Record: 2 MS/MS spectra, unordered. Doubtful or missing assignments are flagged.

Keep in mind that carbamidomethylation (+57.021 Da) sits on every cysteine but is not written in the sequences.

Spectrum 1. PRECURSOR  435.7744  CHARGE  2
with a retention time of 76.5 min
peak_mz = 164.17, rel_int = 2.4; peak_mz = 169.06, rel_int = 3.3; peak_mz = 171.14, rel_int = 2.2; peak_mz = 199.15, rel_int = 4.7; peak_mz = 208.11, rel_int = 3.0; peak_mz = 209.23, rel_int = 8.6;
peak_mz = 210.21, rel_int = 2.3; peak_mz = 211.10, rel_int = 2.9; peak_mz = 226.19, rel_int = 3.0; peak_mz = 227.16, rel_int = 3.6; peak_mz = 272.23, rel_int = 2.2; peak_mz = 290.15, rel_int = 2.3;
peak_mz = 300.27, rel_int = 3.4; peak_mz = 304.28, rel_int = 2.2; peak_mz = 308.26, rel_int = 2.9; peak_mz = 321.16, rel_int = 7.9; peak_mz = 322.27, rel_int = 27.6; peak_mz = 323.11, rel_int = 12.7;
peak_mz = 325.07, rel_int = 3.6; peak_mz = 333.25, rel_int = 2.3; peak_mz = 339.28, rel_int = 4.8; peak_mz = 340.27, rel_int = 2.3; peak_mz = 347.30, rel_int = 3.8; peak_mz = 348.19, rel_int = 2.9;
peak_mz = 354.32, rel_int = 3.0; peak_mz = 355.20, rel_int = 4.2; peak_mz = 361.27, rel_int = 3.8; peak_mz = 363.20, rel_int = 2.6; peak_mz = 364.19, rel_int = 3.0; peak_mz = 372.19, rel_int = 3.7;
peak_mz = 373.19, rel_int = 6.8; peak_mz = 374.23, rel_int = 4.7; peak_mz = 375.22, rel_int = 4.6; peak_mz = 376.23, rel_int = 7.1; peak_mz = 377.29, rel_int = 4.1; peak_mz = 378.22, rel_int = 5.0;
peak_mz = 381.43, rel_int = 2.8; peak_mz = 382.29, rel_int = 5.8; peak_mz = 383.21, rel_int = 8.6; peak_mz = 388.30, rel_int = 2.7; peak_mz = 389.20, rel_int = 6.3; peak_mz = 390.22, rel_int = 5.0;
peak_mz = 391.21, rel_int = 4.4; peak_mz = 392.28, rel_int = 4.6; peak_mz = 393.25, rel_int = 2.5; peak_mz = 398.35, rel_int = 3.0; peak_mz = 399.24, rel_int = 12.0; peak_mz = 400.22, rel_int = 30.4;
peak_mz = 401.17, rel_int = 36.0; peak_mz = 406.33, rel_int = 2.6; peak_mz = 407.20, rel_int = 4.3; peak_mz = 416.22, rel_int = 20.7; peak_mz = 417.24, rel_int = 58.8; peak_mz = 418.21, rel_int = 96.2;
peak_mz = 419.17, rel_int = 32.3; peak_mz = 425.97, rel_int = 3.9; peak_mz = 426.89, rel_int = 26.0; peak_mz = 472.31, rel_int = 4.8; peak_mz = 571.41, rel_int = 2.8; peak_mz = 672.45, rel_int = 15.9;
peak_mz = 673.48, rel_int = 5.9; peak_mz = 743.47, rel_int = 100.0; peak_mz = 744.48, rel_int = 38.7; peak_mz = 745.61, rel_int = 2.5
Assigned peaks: -
Assignment: none found

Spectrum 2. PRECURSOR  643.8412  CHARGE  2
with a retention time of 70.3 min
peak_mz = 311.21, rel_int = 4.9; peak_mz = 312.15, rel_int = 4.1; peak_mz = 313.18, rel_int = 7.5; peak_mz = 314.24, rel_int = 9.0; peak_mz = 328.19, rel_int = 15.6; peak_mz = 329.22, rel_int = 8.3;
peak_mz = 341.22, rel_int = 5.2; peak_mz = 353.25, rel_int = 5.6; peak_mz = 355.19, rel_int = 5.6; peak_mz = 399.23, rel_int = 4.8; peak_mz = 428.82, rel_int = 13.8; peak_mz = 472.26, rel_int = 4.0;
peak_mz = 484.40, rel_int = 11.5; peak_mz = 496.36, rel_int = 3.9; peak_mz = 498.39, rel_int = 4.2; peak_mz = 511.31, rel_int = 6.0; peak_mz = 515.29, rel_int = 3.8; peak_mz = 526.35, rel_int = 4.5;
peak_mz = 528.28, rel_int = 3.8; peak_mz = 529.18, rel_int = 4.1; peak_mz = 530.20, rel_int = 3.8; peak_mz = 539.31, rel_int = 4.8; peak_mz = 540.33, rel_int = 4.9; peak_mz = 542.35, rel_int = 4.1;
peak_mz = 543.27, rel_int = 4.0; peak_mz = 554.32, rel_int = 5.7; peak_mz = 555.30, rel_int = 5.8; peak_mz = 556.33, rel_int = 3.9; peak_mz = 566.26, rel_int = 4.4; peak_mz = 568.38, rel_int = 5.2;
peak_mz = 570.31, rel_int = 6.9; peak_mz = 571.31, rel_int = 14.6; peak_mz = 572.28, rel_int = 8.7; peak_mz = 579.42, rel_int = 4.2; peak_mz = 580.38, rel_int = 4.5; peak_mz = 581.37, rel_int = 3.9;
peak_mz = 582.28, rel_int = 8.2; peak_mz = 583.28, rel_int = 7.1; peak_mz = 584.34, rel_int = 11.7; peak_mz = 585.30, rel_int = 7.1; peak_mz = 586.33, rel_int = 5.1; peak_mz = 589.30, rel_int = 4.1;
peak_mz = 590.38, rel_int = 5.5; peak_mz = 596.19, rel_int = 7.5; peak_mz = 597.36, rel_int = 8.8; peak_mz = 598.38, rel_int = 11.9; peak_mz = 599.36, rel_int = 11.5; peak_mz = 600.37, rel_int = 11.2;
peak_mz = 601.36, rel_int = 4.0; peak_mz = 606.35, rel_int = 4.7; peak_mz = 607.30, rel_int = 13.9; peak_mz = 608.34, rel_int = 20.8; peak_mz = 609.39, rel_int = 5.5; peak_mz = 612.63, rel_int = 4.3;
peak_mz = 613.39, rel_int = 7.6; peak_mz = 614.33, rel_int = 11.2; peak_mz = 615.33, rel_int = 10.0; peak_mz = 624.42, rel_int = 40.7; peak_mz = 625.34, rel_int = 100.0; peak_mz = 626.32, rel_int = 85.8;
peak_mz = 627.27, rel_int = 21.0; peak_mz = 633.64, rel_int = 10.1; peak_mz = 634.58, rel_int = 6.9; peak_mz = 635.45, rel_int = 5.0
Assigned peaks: -
Assignment: unidentified

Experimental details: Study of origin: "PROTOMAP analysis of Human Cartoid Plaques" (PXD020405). The sample derives from Homo sapiens. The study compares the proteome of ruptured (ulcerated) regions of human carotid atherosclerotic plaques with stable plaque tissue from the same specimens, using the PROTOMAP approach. The sample: material: carotid atherosclerotic plaque tissue; clinical group: carotid atherosclerosis; method: SDS-PAGE in-gel tryptic digest, label-free LC-MS/MS; fraction: gel band 21. Protein digestion was performed with trypsin. Precursor fragmentation: CID. Fragment tolerance: 0.5 m/z.